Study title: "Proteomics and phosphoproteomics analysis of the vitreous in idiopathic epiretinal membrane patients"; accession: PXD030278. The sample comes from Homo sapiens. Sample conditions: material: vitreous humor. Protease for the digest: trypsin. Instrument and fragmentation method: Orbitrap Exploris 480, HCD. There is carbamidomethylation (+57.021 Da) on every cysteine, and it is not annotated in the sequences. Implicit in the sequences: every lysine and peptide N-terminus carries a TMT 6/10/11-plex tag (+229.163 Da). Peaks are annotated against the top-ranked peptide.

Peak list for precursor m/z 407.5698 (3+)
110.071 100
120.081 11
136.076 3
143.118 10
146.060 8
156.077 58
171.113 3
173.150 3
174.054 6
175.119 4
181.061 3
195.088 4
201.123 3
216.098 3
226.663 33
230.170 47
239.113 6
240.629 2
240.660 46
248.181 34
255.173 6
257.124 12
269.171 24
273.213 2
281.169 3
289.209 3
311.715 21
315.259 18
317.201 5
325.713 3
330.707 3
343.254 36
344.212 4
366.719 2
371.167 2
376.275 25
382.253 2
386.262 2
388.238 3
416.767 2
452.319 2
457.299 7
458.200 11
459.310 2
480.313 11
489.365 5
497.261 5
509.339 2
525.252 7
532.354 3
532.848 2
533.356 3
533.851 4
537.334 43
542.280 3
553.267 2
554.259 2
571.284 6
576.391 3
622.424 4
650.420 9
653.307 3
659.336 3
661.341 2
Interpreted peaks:
ion	m/z
imm(H)	110.071
y1	156.077
intact tag	230.170
b2²⁺	240.660
b3	537.334
b1	343.254
b3²⁺	269.171
a1	315.259
y2	257.124
y4	458.200
b2	480.313
internal GI-CO	143.118
b4	650.420
y2-H2O	239.113
y5	571.284
a4	622.424
internal HG	195.088
internal GI	171.113
b4²⁺	325.713
internal NT	216.098
internal LS	201.123
a2	452.319
a3	509.339
y3	371.167
y5-NH3	554.259
b6-H2O²⁺	416.767
y5-H2O	553.267
b5²⁺	382.253
First choice: IHGILSNTH, 99%
Chemical formula: C51[13C]4H90N15[15N]O15 | Share of listed intensity explained: 67% | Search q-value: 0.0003 | Protein's organism: Homo sapiens | Residues the ladder does not order: none